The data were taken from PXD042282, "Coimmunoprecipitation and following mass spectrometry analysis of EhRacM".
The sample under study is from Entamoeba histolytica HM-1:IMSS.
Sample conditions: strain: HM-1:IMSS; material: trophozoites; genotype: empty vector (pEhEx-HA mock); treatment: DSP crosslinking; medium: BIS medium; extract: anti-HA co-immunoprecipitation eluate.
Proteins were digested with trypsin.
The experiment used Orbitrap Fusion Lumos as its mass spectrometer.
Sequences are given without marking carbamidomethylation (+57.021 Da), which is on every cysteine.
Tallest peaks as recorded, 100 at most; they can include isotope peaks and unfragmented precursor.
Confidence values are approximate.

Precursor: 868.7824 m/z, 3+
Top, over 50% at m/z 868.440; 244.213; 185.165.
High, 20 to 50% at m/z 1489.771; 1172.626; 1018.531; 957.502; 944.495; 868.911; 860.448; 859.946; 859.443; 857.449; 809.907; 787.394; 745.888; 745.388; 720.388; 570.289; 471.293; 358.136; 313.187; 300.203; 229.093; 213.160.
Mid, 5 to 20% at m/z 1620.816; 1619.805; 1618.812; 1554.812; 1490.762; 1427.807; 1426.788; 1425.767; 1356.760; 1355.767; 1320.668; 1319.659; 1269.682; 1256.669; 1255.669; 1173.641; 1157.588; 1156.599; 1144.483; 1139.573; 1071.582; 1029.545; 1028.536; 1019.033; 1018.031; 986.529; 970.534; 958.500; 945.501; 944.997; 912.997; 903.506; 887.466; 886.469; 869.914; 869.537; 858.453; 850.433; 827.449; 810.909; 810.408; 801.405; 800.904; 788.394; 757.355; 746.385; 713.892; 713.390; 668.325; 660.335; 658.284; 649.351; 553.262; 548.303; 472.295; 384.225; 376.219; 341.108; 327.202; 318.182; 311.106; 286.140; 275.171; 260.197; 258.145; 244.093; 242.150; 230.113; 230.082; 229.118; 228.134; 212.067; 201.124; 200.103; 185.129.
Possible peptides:
#1 VINNEFGIVEGLM(+15.99)TTIHATTATQK (confidence 99%)
Mods: oxidation on M13 | Calculated monoisotopic mass: 2603.3265 Da | Precursor mass error: -0.4 ppm | Bonds covered: 17 of 23 | Protein match: Glyceraldehyde-3-phosphate dehydrogenase (EHI_008200, C4LVR9) | Organism: Entamoeba histolytica | Observed mass: 2603.325 Da | Residues the ladder does not order: V1-I2, N4-E5, G7-I8, G11-L12, T20-A21, Q23-K24
Assigned peaks: 185.17 is a2; 201.12 is VE-CO internal; 213.16 is b2; 228.13 is IN internal; 229.09 is NN internal; 229.12 is VE internal; 230.11 is TQ internal; 244.09 is NE internal; 258.15 is y2-NH3; 275.17 is y2; 286.14 is VEG internal; 318.18 is FGI internal; 327.20 is b3; 358.14 is NNE internal; 376.22 is y3; 548.30 is y5; 553.26 is b5-NH3; 570.29 is b5; 649.35 is y6; 660.34 is y12++; 713.39 is y14-CH4SO++; 713.89 is y14-CH4SO++ iso1; 720.39 is y7; 745.39 is y14++; 745.89 is y14++ iso1; 746.39 is y14++ iso2; 757.36 is b7-NH3; 800.90 is y15-H2O++; 801.41 is y15-H2O++ iso1; 809.91 is y15++; 810.41 is y15++ iso1; 810.91 is y15++ iso2; 827.45 is y16-CH4SO++; 850.43 is y16-H2O++; 857.45 is y8; 858.45 is y8 iso1; 859.44 is y16++; 859.95 is y16++ iso1; 860.45 is y16++ iso2; 944.50 is y18++; 945.00 is y18++ iso1; 945.50 is y18++ iso2; 970.53 is y9; 986.53 is b9; 1018.03 is y19++; 1018.53 is y19++ iso1; 1019.03 is y19++ iso2; 1071.58 is y10; 1139.57 is y21++; 1172.63 is y11; 1255.67 is y12-CH4SO; 1256.67 is y12-CH4SO iso1; 1319.66 is y12; 1320.67 is y12 iso1; 1425.77 is y14-CH4SO; 1489.77 is y14; 1490.76 is y14 iso1; 1554.81 is y15-CH4SO; 1618.81 is y15; 1619.81 is y15 iso1; 1620.82 is y15 iso2